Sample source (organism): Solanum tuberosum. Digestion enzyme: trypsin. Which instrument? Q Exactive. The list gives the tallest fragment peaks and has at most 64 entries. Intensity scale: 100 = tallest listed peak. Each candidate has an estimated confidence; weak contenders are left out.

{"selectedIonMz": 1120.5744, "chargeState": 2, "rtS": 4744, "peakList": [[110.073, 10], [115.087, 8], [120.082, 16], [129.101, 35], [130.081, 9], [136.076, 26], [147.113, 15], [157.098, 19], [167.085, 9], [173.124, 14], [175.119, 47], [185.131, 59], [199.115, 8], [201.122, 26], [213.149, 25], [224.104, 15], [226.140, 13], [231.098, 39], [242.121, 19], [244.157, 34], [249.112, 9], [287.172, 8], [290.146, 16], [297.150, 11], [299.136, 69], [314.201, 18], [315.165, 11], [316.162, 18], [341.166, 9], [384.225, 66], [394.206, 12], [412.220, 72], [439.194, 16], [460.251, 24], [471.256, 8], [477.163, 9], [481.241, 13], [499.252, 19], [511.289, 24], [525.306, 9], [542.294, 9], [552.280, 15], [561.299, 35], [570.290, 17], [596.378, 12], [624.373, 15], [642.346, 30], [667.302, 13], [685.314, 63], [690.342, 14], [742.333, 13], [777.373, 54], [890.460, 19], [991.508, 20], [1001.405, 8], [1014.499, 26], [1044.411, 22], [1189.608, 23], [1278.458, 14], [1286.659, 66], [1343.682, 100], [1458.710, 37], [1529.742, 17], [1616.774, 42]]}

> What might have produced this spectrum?
VLPSGGISADGPPTTLSETGIDR (confidence 0.99)

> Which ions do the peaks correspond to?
[(1343.682, "y13"), (412.220, "internal PSGGI"), (299.136, "internal PSGG"), (1286.659, "y12"), (777.373, "y7"), (175.119, "y1"), (1616.774, "y16"), (1458.710, "y14"), (561.299, "y5"), (1014.499, "y21^2+"), (511.289, "b6"), (460.251, "y4"), (1189.608, "y11"), (991.508, "y9"), (890.460, "y8"), (499.252, "internal PSGGIS"), (1529.742, "y15"), (290.146, "y2"), (624.373, "b7"), (690.342, "y6"), (596.378, "a7"), (315.165, "internal SGGI")]

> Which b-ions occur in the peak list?
b6 and b7.

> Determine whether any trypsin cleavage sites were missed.
Zero missed sites.